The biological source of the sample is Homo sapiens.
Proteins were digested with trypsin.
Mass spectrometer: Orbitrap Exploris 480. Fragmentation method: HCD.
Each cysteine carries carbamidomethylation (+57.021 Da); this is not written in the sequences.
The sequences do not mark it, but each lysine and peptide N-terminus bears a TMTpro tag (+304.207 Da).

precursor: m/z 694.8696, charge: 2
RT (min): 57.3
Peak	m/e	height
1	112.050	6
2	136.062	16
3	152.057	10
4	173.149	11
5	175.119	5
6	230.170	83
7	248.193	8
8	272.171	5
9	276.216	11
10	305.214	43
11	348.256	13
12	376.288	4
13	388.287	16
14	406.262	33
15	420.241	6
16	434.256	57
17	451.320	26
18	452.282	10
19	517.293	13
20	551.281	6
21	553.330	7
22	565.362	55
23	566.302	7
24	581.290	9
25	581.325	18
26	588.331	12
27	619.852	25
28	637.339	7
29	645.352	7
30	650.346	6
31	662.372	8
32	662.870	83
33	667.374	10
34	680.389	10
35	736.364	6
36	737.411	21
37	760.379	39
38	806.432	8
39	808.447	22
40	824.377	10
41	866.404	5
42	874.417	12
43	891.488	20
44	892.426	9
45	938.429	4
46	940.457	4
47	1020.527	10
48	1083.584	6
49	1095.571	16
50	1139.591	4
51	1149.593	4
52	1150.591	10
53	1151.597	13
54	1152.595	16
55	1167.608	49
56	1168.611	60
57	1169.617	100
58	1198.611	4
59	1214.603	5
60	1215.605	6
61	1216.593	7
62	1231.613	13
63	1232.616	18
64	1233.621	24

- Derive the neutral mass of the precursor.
  1387.725 Da, calculated as (m/z − 1.00728) × 2.

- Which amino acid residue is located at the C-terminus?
  Lysine [K].

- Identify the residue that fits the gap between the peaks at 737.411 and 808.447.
  A residue mass of 71.037, that of alanine (A), matches the observed gap of 71.036.

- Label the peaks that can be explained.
  305.214  tag ion
406.262  a1
434.256  b1
451.320  y1
517.293  b2-CH4SO
565.362  y2
581.290  b2
588.331  b3-CH4SO
645.352  b4-CH4SO
662.372  y3-H2O
662.870  prec-CH4SO^2
680.389  y3
737.411  y4
760.379  b5-CH4SO
808.447  y5
824.377  b5
874.417  b6-CH4SO
891.488  y6-CH4SO

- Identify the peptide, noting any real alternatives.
  - EM[Oxidation]AGDNK, confident

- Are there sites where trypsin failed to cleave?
  Missed cleavages: none.